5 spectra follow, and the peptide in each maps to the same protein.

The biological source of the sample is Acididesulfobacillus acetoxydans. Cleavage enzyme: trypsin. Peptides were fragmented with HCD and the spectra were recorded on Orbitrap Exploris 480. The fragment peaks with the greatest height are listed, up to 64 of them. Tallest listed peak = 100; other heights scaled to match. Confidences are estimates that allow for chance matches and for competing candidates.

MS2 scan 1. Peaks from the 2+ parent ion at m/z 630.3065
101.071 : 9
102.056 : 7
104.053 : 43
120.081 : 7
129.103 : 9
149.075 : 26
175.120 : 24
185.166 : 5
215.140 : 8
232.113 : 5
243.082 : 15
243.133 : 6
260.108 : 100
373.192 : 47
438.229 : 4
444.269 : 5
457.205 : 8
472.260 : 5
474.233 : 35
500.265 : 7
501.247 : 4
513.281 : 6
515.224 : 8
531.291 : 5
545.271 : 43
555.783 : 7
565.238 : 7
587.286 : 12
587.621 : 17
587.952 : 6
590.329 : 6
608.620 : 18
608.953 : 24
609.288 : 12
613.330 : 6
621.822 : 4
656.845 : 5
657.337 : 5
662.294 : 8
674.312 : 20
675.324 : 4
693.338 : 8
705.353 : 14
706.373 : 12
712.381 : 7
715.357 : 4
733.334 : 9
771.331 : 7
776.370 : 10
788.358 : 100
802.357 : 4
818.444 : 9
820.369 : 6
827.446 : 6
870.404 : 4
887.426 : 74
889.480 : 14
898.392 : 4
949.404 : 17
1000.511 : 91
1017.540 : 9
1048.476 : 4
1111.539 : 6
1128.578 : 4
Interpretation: MQLVNEAPSDR
Match confidence: near certain, 99%
Matched peaks:
101.071 : 9 [immonium Q]
102.056 : 7 [immonium E]
104.053 : 43 [immonium M]
120.081 : 7 [unassigned]
129.103 : 9 [unassigned]
149.075 : 26 [unassigned]
175.120 : 24 [y1+]
185.166 : 5 [unassigned]
215.140 : 8 [unassigned]
232.113 : 5 [a2+]
243.082 : 15 [b2-NH3+]
243.133 : 6 [unassigned]
260.108 : 100 [b2+]
373.192 : 47 [b3+]
438.229 : 4 [unassigned]
444.269 : 5 [a4+]
457.205 : 8 [y4-NH3+]
472.260 : 5 [b4+]
474.233 : 35 [y4+]
500.265 : 7 [unassigned]
501.247 : 4 [unassigned]
513.281 : 6 [unassigned]
515.224 : 8 [unassigned]
531.291 : 5 [unassigned]
545.271 : 43 [y5+]
555.783 : 7 [y10-H2O++]
565.238 : 7 [unassigned]
587.286 : 12 [unassigned]
587.621 : 17 [unassigned]
587.952 : 6 [unassigned]
590.329 : 6 [unassigned]
608.620 : 18 [unassigned]
608.953 : 24 [unassigned]
609.288 : 12 [unassigned]
613.330 : 6 [unassigned]
621.822 : 4 [unassigned]
656.845 : 5 [unassigned]
657.337 : 5 [unassigned]
662.294 : 8 [unassigned]
674.312 : 20 [y6+]
675.324 : 4 [unassigned]
693.338 : 8 [unassigned]
705.353 : 14 [unassigned]
706.373 : 12 [unassigned]
712.381 : 7 [unassigned]
715.357 : 4 [unassigned]
733.334 : 9 [unassigned]
771.331 : 7 [y7-NH3+]
776.370 : 10 [unassigned]
788.358 : 100 [y7+]
802.357 : 4 [unassigned]
818.444 : 9 [unassigned]
820.369 : 6 [unassigned]
827.446 : 6 [unassigned]
870.404 : 4 [y8-NH3+]
887.426 : 74 [y8+]
889.480 : 14 [unassigned]
898.392 : 4 [unassigned]
949.404 : 17 [unassigned]
1000.511 : 91 [y9+]
1017.540 : 9 [unassigned]
1048.476 : 4 [unassigned]
1111.539 : 6 [y10-NH3+]
1128.578 : 4 [y10+]
Likely interfering peptide: RQDDFASEVM(ox)KEM(ox)NR/3 at m/z 629.95, with 515.224: b4+ | 662.294: b5+ | 693.338: y5+ | 733.334: b6+ | 820.369: b7+ | 949.404: b8+ | 1048.476: b9+

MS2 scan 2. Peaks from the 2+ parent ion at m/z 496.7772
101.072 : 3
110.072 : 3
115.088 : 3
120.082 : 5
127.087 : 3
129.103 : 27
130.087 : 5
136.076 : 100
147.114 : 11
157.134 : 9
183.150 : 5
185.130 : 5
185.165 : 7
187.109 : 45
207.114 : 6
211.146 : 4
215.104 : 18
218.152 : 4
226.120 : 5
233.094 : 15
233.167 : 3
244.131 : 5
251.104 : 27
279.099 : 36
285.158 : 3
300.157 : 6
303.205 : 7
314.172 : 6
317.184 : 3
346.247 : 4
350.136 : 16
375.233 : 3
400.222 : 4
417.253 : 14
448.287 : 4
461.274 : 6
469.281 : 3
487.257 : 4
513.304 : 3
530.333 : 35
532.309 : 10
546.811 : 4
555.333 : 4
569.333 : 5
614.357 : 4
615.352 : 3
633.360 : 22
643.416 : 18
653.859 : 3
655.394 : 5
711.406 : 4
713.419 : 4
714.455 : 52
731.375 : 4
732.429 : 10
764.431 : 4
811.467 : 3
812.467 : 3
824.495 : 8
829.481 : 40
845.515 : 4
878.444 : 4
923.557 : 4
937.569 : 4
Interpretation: YDAIINGVK
Match confidence: near certain, 99%
Matched peaks:
101.072 : 3 [unassigned]
110.072 : 3 [unassigned]
115.088 : 3 [unassigned]
120.082 : 5 [unassigned]
127.087 : 3 [unassigned]
129.103 : 27 [y1-H2O+]
130.087 : 5 [y1-NH3+]
136.076 : 100 [immonium Y]
147.114 : 11 [y1+]
157.134 : 9 [int(AI-CO)]
183.150 : 5 [unassigned]
185.130 : 5 [int(AI)]
185.165 : 7 [unassigned]
187.109 : 45 [unassigned]
207.114 : 6 [unassigned]
211.146 : 4 [unassigned]
215.104 : 18 [unassigned]
218.152 : 4 [unassigned]
226.120 : 5 [unassigned]
233.094 : 15 [unassigned]
233.167 : 3 [unassigned]
244.131 : 5 [unassigned]
251.104 : 27 [a2+]
279.099 : 36 [b2+]
285.158 : 3 [int(ING)]
300.157 : 6 [int(DAI)]
303.205 : 7 [y3+]
314.172 : 6 [unassigned]
317.184 : 3 [unassigned]
346.247 : 4 [unassigned]
350.136 : 16 [b3+]
375.233 : 3 [unassigned]
400.222 : 4 [y4-NH3+]
417.253 : 14 [unassigned]
448.287 : 4 [unassigned]
461.274 : 6 [unassigned]
469.281 : 3 [unassigned]
487.257 : 4 [unassigned]
513.304 : 3 [y5-NH3+]
530.333 : 35 [y5+]
532.309 : 10 [unassigned]
546.811 : 4 [unassigned]
555.333 : 4 [unassigned]
569.333 : 5 [unassigned]
614.357 : 4 [unassigned]
615.352 : 3 [unassigned]
633.360 : 22 [unassigned]
643.416 : 18 [y6+]
653.859 : 3 [unassigned]
655.394 : 5 [unassigned]
711.406 : 4 [unassigned]
713.419 : 4 [unassigned]
714.455 : 52 [y7+]
731.375 : 4 [unassigned]
732.429 : 10 [unassigned]
764.431 : 4 [unassigned]
811.467 : 3 [y8-H2O+]
812.467 : 3 [unassigned]
824.495 : 8 [unassigned]
829.481 : 40 [y8+]
845.515 : 4 [unassigned]
878.444 : 4 [unassigned]
923.557 : 4 [unassigned]
937.569 : 4 [unassigned]
Likely interfering peptide: DVVLKKEDPLLVTADKAK/4 at m/z 496.30, with 215.104: b2+ | 218.152: y2+ | 314.172: b3+ | 346.247: y3+ | 461.274: y4+ | 532.309: y5+ | 633.360: y6+ | 732.429: y7+ | 845.515: y8+

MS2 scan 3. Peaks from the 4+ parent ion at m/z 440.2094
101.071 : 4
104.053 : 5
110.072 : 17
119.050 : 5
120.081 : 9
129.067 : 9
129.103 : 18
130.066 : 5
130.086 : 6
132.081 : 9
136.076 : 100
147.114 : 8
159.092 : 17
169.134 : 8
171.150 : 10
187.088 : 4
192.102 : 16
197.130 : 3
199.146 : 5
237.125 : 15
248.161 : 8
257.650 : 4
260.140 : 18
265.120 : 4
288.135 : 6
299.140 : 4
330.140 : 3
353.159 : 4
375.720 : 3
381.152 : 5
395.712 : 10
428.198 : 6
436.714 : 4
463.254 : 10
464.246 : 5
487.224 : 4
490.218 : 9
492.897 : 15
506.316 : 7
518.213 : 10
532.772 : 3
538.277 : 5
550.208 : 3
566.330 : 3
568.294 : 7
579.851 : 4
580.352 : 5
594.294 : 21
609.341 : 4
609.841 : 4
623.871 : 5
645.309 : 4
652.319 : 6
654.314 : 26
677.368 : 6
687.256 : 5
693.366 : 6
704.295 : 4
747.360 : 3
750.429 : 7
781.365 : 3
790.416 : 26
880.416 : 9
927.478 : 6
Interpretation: YTWGDAHHPVMSQTK
Match confidence: near certain, 99%
Matched peaks:
101.071 : 4 [immonium Q]
104.053 : 5 [immonium M]
110.072 : 17 [immonium H]
119.050 : 5 [unassigned]
120.081 : 9 [unassigned]
129.067 : 9 [unassigned]
129.103 : 18 [y1-H2O+]
130.066 : 5 [unassigned]
130.086 : 6 [y1-NH3+]
132.081 : 9 [unassigned]
136.076 : 100 [immonium Y]
147.114 : 8 [y1+]
159.092 : 17 [immonium W]
169.134 : 8 [int(PV-CO)]
171.150 : 10 [unassigned]
187.088 : 4 [unassigned]
192.102 : 16 [unassigned]
197.130 : 3 [int(PV)]
199.146 : 5 [unassigned]
237.125 : 15 [a2+]
248.161 : 8 [y2+]
257.650 : 4 [unassigned]
260.140 : 18 [int(TW-CO)]
265.120 : 4 [b2+]
288.135 : 6 [int(TW)]
299.140 : 4 [unassigned]
330.140 : 3 [unassigned]
353.159 : 4 [unassigned]
375.720 : 3 [unassigned]
381.152 : 5 [int(GDAH)]
395.712 : 10 [y7++]
428.198 : 6 [unassigned]
436.714 : 4 [unassigned]
463.254 : 10 [y4+]
464.246 : 5 [y8++]
487.224 : 4 [unassigned]
490.218 : 9 [b4-H2O+]
492.897 : 15 [unassigned]
506.316 : 7 [unassigned]
518.213 : 10 [unassigned]
532.772 : 3 [y9++]
538.277 : 5 [unassigned]
550.208 : 3 [unassigned]
566.330 : 3 [unassigned]
568.294 : 7 [y10++]
579.851 : 4 [unassigned]
580.352 : 5 [unassigned]
594.294 : 21 [y5+]
609.341 : 4 [unassigned]
609.841 : 4 [unassigned]
623.871 : 5 [unassigned]
645.309 : 4 [y12-H2O++]
652.319 : 6 [unassigned]
654.314 : 26 [y12++]
677.368 : 6 [unassigned]
687.256 : 5 [unassigned]
693.366 : 6 [y6+]
704.295 : 4 [unassigned]
747.360 : 3 [y13++]
750.429 : 7 [unassigned]
781.365 : 3 [unassigned]
790.416 : 26 [y7+]
880.416 : 9 [unassigned]
927.478 : 6 [y8+]

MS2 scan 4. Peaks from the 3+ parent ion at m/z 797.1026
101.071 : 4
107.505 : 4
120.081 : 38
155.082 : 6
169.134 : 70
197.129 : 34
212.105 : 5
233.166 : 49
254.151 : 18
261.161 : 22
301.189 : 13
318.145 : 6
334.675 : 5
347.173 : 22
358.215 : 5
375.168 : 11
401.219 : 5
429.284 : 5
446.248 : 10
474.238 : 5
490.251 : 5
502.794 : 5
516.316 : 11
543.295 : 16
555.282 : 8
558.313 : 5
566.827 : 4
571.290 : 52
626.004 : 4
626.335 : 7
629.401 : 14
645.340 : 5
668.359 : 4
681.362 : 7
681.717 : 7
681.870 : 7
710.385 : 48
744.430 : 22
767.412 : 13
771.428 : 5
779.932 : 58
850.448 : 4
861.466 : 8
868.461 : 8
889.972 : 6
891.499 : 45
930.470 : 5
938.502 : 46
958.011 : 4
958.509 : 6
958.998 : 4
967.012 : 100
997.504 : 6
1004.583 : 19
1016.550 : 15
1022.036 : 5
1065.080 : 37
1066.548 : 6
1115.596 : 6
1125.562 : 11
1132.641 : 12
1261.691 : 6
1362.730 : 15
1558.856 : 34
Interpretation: FLPVGPGYPVTEQLFDISKGPK
Match confidence: near certain, 99%
Matched peaks:
101.071 : 4 [immonium Q]
107.505 : 4 [unassigned]
120.081 : 38 [immonium F]
155.082 : 6 [int(GP)]
169.134 : 70 [int(PV-CO)]
197.129 : 34 [int(PV)]
212.105 : 5 [int(GPG)]
233.166 : 49 [a2+]
254.151 : 18 [int(PVG)]
261.161 : 22 [b2+]
301.189 : 13 [y3+]
318.145 : 6 [int(PGY)]
334.675 : 5 [unassigned]
347.173 : 22 [unassigned]
358.215 : 5 [b3+]
375.168 : 11 [int(GPGY)]
401.219 : 5 [unassigned]
429.284 : 5 [y4+]
446.248 : 10 [y8++]
474.238 : 5 [unassigned]
490.251 : 5 [unassigned]
502.794 : 5 [y9++]
516.316 : 11 [y5+]
543.295 : 16 [unassigned]
555.282 : 8 [int(PVTEQ)]
558.313 : 5 [y10-NH3++]
566.827 : 4 [y10++]
571.290 : 52 [int(PVGPGY)]
626.004 : 4 [unassigned]
626.335 : 7 [unassigned]
629.401 : 14 [y6+]
645.340 : 5 [unassigned]
668.359 : 4 [unassigned]
681.362 : 7 [unassigned]
681.717 : 7 [unassigned]
681.870 : 7 [y12++]
710.385 : 48 [y20+++]
744.430 : 22 [y7+]
767.412 : 13 [unassigned]
771.428 : 5 [unassigned]
779.932 : 58 [y14++]
850.448 : 4 [unassigned]
861.466 : 8 [y15++]
868.461 : 8 [unassigned]
889.972 : 6 [y16++]
891.499 : 45 [y8+]
930.470 : 5 [unassigned]
938.502 : 46 [y17++]
958.011 : 4 [y18-H2O++]
958.509 : 6 [y18-H2O++ M+1]
958.998 : 4 [unassigned]
967.012 : 100 [y18++]
997.504 : 6 [unassigned]
1004.583 : 19 [y9+]
1016.550 : 15 [y19++]
1022.036 : 5 [unassigned]
1065.080 : 37 [y20++]
1066.548 : 6 [unassigned]
1115.596 : 6 [unassigned]
1125.562 : 11 [unassigned]
1132.641 : 12 [y10+]
1261.691 : 6 [y11+]
1362.730 : 15 [y12+]
1558.856 : 34 [y14+]

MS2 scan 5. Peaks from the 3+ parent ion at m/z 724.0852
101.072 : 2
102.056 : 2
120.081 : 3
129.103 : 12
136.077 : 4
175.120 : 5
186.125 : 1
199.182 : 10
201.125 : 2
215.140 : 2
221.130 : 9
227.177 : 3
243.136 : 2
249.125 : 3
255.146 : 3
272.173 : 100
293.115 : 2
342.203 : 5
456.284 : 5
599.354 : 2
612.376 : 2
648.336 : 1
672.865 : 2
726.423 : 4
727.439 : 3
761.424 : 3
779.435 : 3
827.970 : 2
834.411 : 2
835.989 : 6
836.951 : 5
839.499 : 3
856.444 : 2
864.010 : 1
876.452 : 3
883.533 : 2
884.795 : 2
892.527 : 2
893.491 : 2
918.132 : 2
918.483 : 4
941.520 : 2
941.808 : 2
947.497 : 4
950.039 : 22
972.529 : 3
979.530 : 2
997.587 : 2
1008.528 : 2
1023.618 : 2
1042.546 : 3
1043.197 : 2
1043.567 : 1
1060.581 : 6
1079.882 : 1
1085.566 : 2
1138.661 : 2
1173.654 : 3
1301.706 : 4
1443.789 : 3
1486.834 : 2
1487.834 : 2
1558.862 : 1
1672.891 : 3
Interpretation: LIDAGKYDAIINGVKVIDPR
Match confidence: near certain, 99%
Matched peaks:
101.072 : 2 [unassigned]
102.056 : 2 [unassigned]
120.081 : 3 [unassigned]
129.103 : 12 [unassigned]
136.077 : 4 [immonium Y]
175.120 : 5 [y1+]
186.125 : 1 [int(GK)]
199.182 : 10 [a2+]
201.125 : 2 [unassigned]
215.140 : 2 [unassigned]
221.130 : 9 [unassigned]
227.177 : 3 [b2+]
243.136 : 2 [unassigned]
249.125 : 3 [unassigned]
255.146 : 3 [y2-NH3+]
272.173 : 100 [y2+]
293.115 : 2 [unassigned]
342.203 : 5 [b3+]
456.284 : 5 [int(KVID)]
599.354 : 2 [y5+]
612.376 : 2 [y11++]
648.336 : 1 [unassigned]
672.865 : 2 [b13++]
726.423 : 4 [unassigned]
727.439 : 3 [y6+]
761.424 : 3 [b7+]
779.435 : 3 [unassigned]
827.970 : 2 [unassigned]
834.411 : 2 [unassigned]
835.989 : 6 [b16++]
836.951 : 5 [unassigned]
839.499 : 3 [unassigned]
856.444 : 2 [unassigned]
864.010 : 1 [unassigned]
876.452 : 3 [b8+]
883.533 : 2 [y8+]
884.795 : 2 [unassigned]
892.527 : 2 [b17++]
893.491 : 2 [unassigned]
918.132 : 2 [unassigned]
918.483 : 4 [unassigned]
941.520 : 2 [b18-NH3++]
941.808 : 2 [unassigned]
947.497 : 4 [b9+]
950.039 : 22 [b18++]
972.529 : 3 [y18++]
979.530 : 2 [unassigned]
997.587 : 2 [y9+]
1008.528 : 2 [unassigned]
1023.618 : 2 [unassigned]
1042.546 : 3 [b10-H2O+]
1043.197 : 2 [unassigned]
1043.567 : 1 [unassigned]
1060.581 : 6 [b10+]
1079.882 : 1 [unassigned]
1085.566 : 2 [unassigned]
1138.661 : 2 [unassigned]
1173.654 : 3 [b11+]
1301.706 : 4 [unassigned]
1443.789 : 3 [b14+]
1486.834 : 2 [unassigned]
1487.834 : 2 [unassigned]
1558.862 : 1 [unassigned]
1672.891 : 3 [unassigned]

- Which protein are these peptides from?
  Cytochrome-c oxidase (DEACI_0711, A0A8S0WEF1).

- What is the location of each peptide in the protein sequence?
  YTWGDAHHPVMSQTK (108-122), LIDAGKYDAIINGVKVIDPR (287-306), YDAIINGVK (293-301), FLPVGPGYPVTEQLFDISKGPK (456-477), MQLVNEAPSDR (478-488).

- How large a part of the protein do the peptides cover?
  11% (68 of 627 residues).